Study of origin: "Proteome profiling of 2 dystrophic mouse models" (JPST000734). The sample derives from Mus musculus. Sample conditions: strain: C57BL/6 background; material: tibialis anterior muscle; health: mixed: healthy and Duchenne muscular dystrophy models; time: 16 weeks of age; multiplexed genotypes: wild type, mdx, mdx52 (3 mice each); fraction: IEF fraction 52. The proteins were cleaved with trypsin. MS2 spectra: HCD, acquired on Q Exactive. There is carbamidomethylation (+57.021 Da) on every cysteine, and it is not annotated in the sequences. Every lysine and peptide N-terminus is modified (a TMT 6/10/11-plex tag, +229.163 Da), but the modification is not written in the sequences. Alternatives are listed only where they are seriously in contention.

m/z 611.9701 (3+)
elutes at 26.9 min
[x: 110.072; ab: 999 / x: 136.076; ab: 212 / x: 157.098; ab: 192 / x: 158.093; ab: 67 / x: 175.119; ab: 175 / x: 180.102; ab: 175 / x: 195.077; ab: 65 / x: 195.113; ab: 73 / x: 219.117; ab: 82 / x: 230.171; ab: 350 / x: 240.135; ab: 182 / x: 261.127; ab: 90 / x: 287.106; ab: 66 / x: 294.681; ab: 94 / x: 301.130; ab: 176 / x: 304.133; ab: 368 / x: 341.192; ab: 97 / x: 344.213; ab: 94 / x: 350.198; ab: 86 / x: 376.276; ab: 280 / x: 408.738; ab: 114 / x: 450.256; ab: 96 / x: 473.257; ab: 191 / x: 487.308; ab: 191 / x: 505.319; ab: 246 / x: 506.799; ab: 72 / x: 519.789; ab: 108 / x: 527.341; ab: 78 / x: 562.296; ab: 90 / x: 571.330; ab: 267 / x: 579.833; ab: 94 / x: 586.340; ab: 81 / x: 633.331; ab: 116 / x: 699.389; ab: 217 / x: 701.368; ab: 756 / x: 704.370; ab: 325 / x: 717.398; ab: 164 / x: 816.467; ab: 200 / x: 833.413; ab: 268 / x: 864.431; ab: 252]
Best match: NELDYHEAASVNSR
ID confidence: 0.99
Mods: only the fixed ones
Chemical formula: C74[13C]4H121N22[15N]O28
Mass error: +1.6 ppm
Intensity explained: 53%
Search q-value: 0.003
Protein: Alpha-actinin-3 (Actn3, O88990)
Residues: 475-488
Peptide ends: one end was not made by the enzyme
Order not fixed by the main ion series: S10-S13
Assigned peaks:
[x: 110.072; ab: 999; label: imm H / x: 136.076; ab: 212; label: imm Y / x: 157.098; ab: 192; label: none / x: 158.093; ab: 67; label: y(1)-NH3 / x: 175.119; ab: 175; label: y(1) / x: 180.102; ab: 175; label: none / x: 195.077; ab: 65; label: none / x: 195.113; ab: 73; label: none / x: 219.117; ab: 82; label: none / x: 230.171; ab: 350; label: cleaved tag / x: 240.135; ab: 182; label: none / x: 261.127; ab: 90; label: none / x: 287.106; ab: 66; label: none / x: 294.681; ab: 94; label: none / x: 301.130; ab: 176; label: int YH / x: 304.133; ab: 368; label: none / x: 341.192; ab: 97; label: none / x: 344.213; ab: 94; label: b(1) / x: 350.198; ab: 86; label: none / x: 376.276; ab: 280; label: none / x: 408.738; ab: 114; label: none / x: 450.256; ab: 96; label: none / x: 473.257; ab: 191; label: b(2) / x: 487.308; ab: 191; label: none / x: 505.319; ab: 246; label: none / x: 506.799; ab: 72; label: none / x: 519.789; ab: 108; label: none / x: 527.341; ab: 78; label: none / x: 562.296; ab: 90; label: y(5) / x: 571.330; ab: 267; label: none / x: 579.833; ab: 94; label: none / x: 586.340; ab: 81; label: b(3) / x: 633.331; ab: 116; label: y(6) / x: 699.389; ab: 217; label: none / x: 701.368; ab: 756; label: b(4) / x: 704.370; ab: 325; label: y(7) / x: 717.398; ab: 164; label: none / x: 816.467; ab: 200; label: none / x: 833.413; ab: 268; label: y(8) / x: 864.431; ab: 252; label: b(5)]